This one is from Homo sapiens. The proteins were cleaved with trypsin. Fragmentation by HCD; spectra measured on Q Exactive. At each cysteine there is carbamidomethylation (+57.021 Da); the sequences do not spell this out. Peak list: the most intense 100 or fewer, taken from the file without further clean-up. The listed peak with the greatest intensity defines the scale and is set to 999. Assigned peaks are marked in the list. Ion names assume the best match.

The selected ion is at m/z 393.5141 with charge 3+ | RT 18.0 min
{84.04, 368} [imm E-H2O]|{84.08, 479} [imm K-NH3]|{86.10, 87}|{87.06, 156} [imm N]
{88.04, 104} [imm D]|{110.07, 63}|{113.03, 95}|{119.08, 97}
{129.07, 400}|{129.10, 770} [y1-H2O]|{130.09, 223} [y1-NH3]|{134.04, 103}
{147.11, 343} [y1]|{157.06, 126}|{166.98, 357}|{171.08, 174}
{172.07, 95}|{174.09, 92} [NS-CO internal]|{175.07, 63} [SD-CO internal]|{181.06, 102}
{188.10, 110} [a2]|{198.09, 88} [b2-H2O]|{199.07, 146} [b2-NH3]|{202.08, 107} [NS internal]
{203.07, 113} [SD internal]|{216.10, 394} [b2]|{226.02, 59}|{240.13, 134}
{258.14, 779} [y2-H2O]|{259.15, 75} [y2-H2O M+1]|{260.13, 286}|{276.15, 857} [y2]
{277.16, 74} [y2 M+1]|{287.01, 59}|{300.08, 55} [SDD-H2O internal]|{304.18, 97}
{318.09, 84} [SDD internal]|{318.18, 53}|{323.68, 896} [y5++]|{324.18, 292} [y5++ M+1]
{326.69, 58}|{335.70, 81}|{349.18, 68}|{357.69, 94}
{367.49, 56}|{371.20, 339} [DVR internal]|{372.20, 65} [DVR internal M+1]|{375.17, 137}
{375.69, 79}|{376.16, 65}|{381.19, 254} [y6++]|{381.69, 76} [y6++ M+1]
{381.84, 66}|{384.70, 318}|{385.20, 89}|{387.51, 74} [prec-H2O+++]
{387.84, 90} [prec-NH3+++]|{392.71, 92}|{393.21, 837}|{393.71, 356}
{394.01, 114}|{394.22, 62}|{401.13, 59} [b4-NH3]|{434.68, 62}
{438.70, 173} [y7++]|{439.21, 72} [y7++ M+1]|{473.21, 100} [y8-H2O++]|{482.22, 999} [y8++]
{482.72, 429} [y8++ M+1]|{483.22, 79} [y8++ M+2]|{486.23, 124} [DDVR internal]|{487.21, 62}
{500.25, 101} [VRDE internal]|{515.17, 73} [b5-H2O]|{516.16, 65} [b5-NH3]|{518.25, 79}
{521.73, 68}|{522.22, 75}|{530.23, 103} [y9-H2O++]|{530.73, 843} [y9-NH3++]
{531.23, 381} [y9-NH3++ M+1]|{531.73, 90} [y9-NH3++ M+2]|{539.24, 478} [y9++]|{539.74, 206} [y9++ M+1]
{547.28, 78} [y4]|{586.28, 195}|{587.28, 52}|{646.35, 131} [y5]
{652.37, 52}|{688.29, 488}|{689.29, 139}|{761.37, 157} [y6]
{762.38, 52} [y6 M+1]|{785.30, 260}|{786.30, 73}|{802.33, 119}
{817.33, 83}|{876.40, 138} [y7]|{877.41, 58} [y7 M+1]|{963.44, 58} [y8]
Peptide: TNSDDVRDEK (0.99)
Modifications: none
Error: -0.5 ppm
Bond coverage: 8 of 9
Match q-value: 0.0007
Protein: Glucose-6-phosphate 1-dehydrogenase (G6PD, P11413)
Organism: Homo sapiens
Observed mass: 1177.520 Da